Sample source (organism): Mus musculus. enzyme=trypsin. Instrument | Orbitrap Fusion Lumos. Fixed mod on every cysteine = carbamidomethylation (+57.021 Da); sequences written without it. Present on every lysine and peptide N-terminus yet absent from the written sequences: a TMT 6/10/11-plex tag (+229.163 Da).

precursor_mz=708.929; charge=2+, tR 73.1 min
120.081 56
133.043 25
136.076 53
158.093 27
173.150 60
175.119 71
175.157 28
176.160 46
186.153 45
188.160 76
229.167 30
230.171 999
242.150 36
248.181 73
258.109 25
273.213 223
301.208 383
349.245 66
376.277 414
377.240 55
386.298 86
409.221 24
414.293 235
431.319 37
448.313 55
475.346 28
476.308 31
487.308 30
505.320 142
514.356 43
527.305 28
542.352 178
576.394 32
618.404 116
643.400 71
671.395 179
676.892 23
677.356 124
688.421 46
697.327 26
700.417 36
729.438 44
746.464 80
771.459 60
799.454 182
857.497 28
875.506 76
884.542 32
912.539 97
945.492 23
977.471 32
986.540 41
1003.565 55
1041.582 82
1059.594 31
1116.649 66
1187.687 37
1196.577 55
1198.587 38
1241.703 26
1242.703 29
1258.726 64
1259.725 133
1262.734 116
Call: ALQEQLEK
Confidence: 99%
Other contenders: none in contention
Molecular formula: C57[13C]8H111N13[15N]2O19
Matched intensity: 70%
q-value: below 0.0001
Measured neutral mass: 1415.843 Da
Order not shown by the fragments: none
Ions assigned: y1 376.28, y2 505.32, y3 618.40, y4 746.46, y5 875.51, y6 1003.57, y7 1116.65, b1 301.21, b2 414.29, b3 542.35, b4 671.40, b5 799.45, b6 912.54, b7 1041.58, y2-H2O 487.31, y4-NH3 729.44, y5-H2O 857.50, y6-NH3 986.54, a1 273.21, a2 386.30, a3 514.36, a4 643.40, a5 771.46, a6 884.54, precursor-NH3^2 700.42, internal LQ 242.15, internal QE 258.11, intact tag 230.17